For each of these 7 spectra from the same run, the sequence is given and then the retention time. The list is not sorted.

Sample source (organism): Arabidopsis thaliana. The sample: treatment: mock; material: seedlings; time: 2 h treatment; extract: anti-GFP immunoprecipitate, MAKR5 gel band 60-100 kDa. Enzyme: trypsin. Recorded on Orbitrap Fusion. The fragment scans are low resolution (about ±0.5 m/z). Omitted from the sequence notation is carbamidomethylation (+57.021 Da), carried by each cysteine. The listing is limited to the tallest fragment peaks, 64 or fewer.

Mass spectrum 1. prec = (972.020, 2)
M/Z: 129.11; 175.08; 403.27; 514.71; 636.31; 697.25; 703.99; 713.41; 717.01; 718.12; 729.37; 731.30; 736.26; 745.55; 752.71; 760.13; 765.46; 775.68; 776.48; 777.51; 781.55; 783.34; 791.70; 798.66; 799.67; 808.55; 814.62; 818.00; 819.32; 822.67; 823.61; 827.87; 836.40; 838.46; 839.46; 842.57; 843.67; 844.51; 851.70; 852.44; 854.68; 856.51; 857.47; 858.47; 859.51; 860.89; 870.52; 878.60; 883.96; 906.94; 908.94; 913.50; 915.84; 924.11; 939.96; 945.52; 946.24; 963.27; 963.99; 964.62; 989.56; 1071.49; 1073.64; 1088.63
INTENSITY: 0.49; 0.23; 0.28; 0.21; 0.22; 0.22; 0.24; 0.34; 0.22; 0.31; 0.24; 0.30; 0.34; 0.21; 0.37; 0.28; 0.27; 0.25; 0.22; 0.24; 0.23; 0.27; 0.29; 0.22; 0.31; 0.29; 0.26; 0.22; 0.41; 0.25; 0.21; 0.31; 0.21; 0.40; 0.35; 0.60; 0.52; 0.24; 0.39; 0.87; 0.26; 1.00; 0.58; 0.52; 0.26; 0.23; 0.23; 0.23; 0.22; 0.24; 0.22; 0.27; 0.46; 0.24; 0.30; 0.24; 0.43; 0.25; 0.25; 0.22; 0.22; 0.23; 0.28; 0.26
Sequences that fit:
  LKGEEVLTKDNIAEPMR (strong)
What each peak is: 175.08: y1, 403.27: y3, 851.70: y15++, 852.44: b8-H2O, 870.52: b8, 915.84: y16++, 945.52: y8, 963.27: precursor-H2O++, 1073.64: y9
Retention time: 28.9 min

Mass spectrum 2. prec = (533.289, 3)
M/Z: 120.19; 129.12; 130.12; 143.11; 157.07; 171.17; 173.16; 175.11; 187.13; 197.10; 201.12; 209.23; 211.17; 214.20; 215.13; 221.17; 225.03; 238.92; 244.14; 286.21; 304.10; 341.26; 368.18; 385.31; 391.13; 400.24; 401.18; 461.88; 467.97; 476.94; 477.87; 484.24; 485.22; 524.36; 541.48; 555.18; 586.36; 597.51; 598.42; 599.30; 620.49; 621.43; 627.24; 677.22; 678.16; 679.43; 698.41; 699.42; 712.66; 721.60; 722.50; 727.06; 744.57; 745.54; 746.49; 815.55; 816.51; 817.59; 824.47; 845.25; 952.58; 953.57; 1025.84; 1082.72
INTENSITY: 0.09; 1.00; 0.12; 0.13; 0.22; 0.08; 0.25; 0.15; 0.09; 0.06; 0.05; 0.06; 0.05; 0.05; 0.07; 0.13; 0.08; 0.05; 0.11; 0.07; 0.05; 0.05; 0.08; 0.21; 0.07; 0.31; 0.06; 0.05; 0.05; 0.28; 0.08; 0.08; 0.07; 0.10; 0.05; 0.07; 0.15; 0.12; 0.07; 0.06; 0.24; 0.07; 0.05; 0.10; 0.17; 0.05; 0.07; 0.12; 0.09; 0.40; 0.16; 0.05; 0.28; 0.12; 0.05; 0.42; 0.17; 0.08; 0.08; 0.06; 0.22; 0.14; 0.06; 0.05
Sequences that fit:
  GVSDMGVHAFIVPIR (very strong)
What each peak is: 120.19: immonium F, 129.12: a2, 157.07: b2, 175.11: y1, 244.14: b3, 341.26: b4-H2O, 368.18: y3-NH3, 385.31: y3, 476.94: y8++, 484.24: y4, 597.51: y5, 620.49: y11++, 678.16: y12++, 712.66: b14++ or y13-H2O++, 721.60: y13++, 744.57: y6, 745.54: y6 iso1, 815.55: y7, 816.51: y7 iso1, 952.58: y8, 953.57: y8 iso1
Retention time: 39.2 min

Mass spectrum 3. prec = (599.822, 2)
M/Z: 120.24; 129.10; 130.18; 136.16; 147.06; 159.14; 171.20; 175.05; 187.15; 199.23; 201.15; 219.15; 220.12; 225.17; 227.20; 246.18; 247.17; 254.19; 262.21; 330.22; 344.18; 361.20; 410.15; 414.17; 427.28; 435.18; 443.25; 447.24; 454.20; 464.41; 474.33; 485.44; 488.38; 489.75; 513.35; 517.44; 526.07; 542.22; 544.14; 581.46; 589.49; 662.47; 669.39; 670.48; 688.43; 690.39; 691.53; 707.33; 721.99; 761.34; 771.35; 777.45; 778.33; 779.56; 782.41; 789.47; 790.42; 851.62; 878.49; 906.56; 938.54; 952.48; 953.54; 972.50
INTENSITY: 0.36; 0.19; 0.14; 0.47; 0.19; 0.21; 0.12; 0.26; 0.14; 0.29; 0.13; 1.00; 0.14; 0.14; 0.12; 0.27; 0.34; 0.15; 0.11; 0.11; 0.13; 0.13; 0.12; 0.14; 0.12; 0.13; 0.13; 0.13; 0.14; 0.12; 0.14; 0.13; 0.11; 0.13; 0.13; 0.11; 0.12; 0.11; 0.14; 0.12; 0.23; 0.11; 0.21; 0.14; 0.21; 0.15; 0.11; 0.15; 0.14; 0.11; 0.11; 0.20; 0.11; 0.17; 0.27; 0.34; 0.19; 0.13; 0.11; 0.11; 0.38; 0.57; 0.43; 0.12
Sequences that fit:
  FVYTVDLDVK (very strong)
What each peak is: 129.10: y1-H2O, 136.16: immonium Y, 147.06: y1, 219.15: a2, 246.18: y2, 247.17: b2, 344.18: y3-NH3, 361.20: y3, 410.15: b3, 474.33: y4, 589.49: y5, 688.43: y6, 707.33: b6-H2O, 789.47: y7, 790.42: y7 iso1, 952.48: y8
Retention time: 38.5 min

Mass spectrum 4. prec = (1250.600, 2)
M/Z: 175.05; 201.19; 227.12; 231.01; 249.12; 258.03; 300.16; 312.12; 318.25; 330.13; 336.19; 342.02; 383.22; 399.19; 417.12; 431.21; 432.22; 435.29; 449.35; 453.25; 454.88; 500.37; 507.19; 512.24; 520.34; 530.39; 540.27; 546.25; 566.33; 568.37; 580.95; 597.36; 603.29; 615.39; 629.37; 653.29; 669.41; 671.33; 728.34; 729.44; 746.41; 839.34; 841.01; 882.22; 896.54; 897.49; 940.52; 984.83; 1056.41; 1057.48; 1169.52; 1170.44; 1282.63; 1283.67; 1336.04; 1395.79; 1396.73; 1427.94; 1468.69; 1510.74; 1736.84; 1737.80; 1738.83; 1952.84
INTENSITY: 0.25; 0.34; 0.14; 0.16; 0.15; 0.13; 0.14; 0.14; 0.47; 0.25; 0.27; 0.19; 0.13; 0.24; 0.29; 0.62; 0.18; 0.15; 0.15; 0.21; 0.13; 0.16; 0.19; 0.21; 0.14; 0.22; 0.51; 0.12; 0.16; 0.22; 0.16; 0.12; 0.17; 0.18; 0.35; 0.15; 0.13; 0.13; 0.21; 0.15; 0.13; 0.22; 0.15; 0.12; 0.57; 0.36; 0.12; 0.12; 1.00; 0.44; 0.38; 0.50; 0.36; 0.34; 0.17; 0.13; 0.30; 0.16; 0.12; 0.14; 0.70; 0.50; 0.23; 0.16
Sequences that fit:
  LSFTVSEPEDLLLCGGLESYDR (very strong)
What each peak is: 175.05: y1, 201.19: b2, 330.13: b3-H2O, 431.21: b4-H2O, 432.22: b4-H2O iso1, 435.29: y3-H2O, 449.35: b4, 453.25: y3, 520.34: a5, 530.39: b5-H2O, 540.27: y4, 669.41: y5, 746.41: b7-H2O, 839.34: y7, 896.54: y8, 897.49: y8 iso1, 1056.41: y9, 1057.48: y9 iso1, 1169.52: y10, 1282.63: y11, 1283.67: y11 iso1, 1395.79: y12, 1510.74: y13, 1736.84: y15, 1737.80: y15 iso1, 1952.84: y17
Retention time: 48.7 min

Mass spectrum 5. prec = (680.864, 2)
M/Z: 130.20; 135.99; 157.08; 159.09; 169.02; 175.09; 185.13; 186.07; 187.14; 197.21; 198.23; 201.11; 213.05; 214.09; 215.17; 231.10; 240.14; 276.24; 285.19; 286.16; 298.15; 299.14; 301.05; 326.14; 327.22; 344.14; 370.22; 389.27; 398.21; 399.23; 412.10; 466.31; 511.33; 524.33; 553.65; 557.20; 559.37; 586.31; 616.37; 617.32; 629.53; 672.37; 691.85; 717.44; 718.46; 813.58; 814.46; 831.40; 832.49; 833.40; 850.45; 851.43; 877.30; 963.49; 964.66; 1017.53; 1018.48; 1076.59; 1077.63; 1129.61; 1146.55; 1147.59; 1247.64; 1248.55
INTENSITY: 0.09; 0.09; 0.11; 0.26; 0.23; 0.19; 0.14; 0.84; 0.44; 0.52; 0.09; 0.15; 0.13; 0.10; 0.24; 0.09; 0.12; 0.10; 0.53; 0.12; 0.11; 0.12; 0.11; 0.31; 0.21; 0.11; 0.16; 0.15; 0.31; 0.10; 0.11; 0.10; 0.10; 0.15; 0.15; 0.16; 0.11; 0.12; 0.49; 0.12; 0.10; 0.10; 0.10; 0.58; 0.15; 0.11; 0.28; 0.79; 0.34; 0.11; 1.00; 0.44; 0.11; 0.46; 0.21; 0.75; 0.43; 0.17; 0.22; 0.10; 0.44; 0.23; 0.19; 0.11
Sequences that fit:
  ITEWNTGGLLTR (very strong)
What each peak is: 157.08: y1-H2O, 159.09: immonium W, 175.09: y1, 197.21: b2-H2O, 215.17: b2, 276.24: y2, 326.14: b3-H2O, 344.14: b3, 389.27: y3, 559.37: y5, 616.37: y6, 617.32: y6 iso1, 717.44: y7, 718.46: y7 iso1, 814.46: y8-NH3, 831.40: y8, 832.49: y8 iso1, 1017.53: y9, 1018.48: y9 iso1, 1129.61: y10-NH3, 1146.55: y10, 1147.59: y10 iso1, 1247.64: y11, 1248.55: y11 iso1
Retention time: 37.2 min

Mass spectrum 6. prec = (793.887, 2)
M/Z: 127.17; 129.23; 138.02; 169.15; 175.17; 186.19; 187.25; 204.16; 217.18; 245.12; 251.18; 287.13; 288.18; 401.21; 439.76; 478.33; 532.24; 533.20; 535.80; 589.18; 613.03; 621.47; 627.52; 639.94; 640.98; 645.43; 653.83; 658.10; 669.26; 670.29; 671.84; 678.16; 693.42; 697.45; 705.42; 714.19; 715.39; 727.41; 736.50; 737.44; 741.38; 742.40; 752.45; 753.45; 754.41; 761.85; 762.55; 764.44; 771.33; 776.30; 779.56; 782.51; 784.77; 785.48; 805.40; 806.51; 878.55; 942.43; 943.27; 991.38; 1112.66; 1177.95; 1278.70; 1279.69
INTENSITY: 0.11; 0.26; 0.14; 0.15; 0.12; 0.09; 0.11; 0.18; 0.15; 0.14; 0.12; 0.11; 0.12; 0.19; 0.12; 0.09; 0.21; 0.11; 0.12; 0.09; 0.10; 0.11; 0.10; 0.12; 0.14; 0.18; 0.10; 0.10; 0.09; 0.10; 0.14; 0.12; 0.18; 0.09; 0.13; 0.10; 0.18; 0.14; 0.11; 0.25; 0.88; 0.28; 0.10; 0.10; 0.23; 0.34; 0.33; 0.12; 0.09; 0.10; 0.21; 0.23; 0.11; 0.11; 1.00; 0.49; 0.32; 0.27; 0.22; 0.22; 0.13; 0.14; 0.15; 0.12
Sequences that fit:
  LMTGELHPTEGM[+15.9949]VR (very strong)
What each peak is: 175.17: y1, 217.18: a2, 245.12: b2, 478.33: y4, 532.24: b5, 621.47: y11++, 645.43: b6, 671.84: y12++, 737.44: y13++, 754.41: a7, 764.44: b7-H2O, 782.51: b7, 784.77: precursor-H2O++, 805.40: y7, 806.51: y7 iso1, 942.43: y8
Retention time: 27.3 min

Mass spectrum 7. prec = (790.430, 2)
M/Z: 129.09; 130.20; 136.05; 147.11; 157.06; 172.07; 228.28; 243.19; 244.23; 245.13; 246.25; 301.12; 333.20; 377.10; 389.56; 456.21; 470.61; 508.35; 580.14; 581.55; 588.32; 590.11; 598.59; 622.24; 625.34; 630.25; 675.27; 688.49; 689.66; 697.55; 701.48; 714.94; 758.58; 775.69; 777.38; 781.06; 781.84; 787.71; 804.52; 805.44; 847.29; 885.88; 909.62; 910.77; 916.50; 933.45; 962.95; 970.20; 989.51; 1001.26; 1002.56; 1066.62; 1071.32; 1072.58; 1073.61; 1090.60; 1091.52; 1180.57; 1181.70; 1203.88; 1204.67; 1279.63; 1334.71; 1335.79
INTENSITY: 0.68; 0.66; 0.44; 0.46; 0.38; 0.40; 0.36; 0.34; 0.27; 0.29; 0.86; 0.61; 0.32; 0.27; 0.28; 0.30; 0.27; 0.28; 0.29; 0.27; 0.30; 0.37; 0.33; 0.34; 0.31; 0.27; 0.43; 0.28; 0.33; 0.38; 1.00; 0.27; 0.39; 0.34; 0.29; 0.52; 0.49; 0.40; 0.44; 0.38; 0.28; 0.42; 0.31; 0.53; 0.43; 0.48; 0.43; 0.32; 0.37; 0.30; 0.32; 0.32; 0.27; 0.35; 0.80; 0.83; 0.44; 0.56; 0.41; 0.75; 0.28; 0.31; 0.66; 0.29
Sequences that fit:
  RVVIGYDEGTIMVK (very strong)
What each peak is: 129.09: a1 or y1-H2O, 136.05: immonium Y, 147.11: y1, 228.28: a2 or y2-H2O, 246.25: y2, 377.10: y3, 389.56: y7++, 508.35: b5-NH3, 688.49: b6, 777.38: y7, 989.51: b9, 1072.58: b10-H2O, 1090.60: b10, 1091.52: b10 iso1, 1334.71: b12, 1335.79: b12 iso1
Retention time: 33.0 min